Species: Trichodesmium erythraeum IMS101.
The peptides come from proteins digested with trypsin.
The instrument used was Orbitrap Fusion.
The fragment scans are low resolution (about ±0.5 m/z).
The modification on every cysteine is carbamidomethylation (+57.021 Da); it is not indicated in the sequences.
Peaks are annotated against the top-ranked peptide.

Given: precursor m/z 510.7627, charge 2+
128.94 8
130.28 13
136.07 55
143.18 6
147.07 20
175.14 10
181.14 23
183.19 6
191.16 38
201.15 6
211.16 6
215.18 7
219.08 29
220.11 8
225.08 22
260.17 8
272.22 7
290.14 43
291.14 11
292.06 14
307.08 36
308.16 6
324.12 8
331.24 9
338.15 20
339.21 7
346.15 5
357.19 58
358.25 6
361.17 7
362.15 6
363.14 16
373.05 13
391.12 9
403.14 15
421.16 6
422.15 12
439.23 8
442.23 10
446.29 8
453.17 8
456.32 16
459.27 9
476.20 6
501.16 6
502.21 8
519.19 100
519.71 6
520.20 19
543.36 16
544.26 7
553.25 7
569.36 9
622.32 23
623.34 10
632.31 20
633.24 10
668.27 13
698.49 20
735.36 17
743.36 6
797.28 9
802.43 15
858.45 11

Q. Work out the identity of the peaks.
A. 147.07 -> y1 | 191.16 -> a2 | 201.15 -> b2-H2O | 219.08 -> b2 | 260.17 -> y4++ | 272.22 -> b3-H2O | 290.14 -> b3 | 307.08 -> y2 | 357.19 -> y6-H2O++ | 361.17 -> a4 | 422.15 -> y3 | 501.16 -> y4-H2O | 519.19 -> y4 | 632.31 -> y5 | 633.24 -> y5 M+1 | 802.43 -> y7

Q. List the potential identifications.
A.
* AFAVIPDCK (very strong)

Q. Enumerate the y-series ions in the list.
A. y1, y2, y3, y4, y5 and y7.